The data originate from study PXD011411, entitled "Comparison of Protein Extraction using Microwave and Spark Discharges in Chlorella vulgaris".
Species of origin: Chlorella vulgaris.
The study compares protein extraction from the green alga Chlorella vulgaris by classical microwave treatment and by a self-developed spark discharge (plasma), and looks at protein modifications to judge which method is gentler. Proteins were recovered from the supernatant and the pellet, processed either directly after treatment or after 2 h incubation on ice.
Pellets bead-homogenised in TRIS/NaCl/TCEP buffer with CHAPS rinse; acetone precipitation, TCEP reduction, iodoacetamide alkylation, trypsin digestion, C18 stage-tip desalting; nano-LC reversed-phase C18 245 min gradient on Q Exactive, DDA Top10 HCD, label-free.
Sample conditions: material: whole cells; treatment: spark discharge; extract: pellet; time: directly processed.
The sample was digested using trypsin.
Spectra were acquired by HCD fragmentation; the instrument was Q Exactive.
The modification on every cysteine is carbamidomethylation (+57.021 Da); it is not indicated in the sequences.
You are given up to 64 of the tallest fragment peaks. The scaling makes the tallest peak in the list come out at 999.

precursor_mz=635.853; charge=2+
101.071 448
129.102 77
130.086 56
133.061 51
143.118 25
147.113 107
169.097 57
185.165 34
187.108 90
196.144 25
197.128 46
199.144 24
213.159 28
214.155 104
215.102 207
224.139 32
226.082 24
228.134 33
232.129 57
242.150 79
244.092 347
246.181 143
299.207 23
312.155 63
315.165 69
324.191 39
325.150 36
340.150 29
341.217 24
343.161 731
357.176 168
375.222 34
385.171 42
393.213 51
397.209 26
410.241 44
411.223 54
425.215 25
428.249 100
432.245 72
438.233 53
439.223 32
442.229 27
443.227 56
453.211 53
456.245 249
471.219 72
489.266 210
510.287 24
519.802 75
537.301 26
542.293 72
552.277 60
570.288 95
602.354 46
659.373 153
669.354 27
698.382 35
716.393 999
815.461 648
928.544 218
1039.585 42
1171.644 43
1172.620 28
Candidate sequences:
* VDQLVGGLGGEVK - 0.99
Explained intensity: 82%; Bonds covered: 11 of 12; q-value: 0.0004; Protein match: Glutaredoxin-dependent peroxiredoxin (D9Q98_004694, A0A9D4TQE6); Residues: 14-26; Organism: Chlorella vulgaris; Observed mass: 1269.691 Da; Order not shown by the fragments: V1-D2
What each peak is:
101.071 448 imm. Q
129.102 77 y1-H2O
130.086 56 y1-NH3
133.061 51 none
143.118 25 none
147.113 107 y1
169.097 57 none
185.165 34 int(LV-CO)
187.108 90 a2
196.144 25 none
197.128 46 none
199.144 24 none
213.159 28 int(LV)
214.155 104 int(QL-CO)
215.102 207 b2
224.139 32 none
226.082 24 none
228.134 33 int(GGL)
232.129 57 none
242.150 79 int(QL)
244.092 347 int(DQ)
246.181 143 y2
299.207 23 none
312.155 63 none
315.165 69 a3
324.191 39 none
325.150 36 b3-H2O
340.150 29 none
341.217 24 int(QLV)
343.161 731 b3
357.176 168 int(DQL)
375.222 34 y3
385.171 42 none
393.213 51 none
397.209 26 none
410.241 44 none
411.223 54 none
425.215 25 none
428.249 100 a4
432.245 72 y4
438.233 53 b4-H2O
439.223 32 b4-NH3
442.229 27 none
443.227 56 none
453.211 53 none
456.245 249 b4
471.219 72 none
489.266 210 y5
510.287 24 none
519.802 75 y11-H2O^2
537.301 26 b5-H2O
542.293 72 none
552.277 60 none
570.288 95 none
602.354 46 y6
659.373 153 y7
669.354 27 b7
698.382 35 y8-H2O
716.393 999 y8
815.461 648 y9
928.544 218 y10
1039.585 42 y11-NH3
1171.644 43 none
1172.620 28 none